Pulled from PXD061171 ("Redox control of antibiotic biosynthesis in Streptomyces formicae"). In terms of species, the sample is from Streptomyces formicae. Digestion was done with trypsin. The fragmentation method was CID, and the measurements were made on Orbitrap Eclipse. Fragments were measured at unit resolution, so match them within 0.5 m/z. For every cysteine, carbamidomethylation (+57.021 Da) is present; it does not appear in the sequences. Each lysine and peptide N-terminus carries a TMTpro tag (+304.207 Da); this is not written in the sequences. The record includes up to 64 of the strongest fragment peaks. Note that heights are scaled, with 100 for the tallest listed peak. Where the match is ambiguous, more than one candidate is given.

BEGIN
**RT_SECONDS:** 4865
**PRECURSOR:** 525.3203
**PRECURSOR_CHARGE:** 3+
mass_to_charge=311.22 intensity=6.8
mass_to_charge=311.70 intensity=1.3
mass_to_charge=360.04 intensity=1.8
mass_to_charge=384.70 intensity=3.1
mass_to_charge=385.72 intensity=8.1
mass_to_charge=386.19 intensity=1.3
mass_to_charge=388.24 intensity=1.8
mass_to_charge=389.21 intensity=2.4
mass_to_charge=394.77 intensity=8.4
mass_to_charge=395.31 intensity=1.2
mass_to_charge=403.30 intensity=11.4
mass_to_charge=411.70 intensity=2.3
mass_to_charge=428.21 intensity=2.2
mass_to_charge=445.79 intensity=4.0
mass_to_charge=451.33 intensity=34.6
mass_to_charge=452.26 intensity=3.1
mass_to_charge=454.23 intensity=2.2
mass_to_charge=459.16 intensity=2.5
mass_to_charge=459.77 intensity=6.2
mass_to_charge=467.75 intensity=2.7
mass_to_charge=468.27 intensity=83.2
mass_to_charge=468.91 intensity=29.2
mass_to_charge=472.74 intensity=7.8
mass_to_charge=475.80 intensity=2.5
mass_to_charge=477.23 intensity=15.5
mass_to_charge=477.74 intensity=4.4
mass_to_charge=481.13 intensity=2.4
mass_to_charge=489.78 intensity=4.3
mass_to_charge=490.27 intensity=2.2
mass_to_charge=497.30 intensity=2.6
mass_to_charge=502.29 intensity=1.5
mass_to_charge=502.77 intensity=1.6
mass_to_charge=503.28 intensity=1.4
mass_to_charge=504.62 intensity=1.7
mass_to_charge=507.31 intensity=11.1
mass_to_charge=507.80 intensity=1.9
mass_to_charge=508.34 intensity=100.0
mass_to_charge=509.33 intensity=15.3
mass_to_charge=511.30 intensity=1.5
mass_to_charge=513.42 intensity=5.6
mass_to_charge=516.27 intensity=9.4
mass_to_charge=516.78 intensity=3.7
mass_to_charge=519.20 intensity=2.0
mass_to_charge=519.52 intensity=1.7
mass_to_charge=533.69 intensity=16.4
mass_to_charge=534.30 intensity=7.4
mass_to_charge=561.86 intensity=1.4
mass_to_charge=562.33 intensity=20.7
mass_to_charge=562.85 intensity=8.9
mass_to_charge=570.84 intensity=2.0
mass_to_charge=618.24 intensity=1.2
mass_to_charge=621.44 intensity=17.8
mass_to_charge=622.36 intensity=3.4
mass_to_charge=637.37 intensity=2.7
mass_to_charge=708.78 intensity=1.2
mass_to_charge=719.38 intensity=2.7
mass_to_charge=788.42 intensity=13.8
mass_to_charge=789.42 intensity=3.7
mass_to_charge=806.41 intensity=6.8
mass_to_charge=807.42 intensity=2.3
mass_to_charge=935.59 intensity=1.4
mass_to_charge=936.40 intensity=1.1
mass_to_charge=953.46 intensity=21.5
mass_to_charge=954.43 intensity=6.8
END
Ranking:
1. AELTSFIGK (99%)
Modified residues: only the fixed ones
Molecular formula: C60[13C]14H122N12[15N]4O20
Precursor mass error: +1.2 ppm
Bonds covered: 5 of 8
Protein match: Signal transduction response regulator / Disease resistance domain-containing protein (KY5_3759, A0A291QBB7)
Position in protein: 253-261
Taxon: Streptomyces formicae
Measured neutral mass: 1572.939 Da
Peak labels: 508.34 (y2), 468.27 (b6-H2O 2+), 451.33 (y1), 953.46 (b6), 562.33 (b8 2+), 621.44 (y3), 533.69 (b7 2+), 477.23 (b6 2+ or a2), 509.33 (y2 isotope), 788.42 (b5-H2O), 394.77 (b5-H2O 2+), 311.22 (y3 2+), 806.41 (b5), 954.43 (b6 isotope), 789.42 (b5-H2O isotope), 622.36 (y3 isotope), 452.26 (y1 isotope), 384.70 (y4 2+), 719.38 (b4), 807.42 (b5 isotope), 428.21 (y5 2+)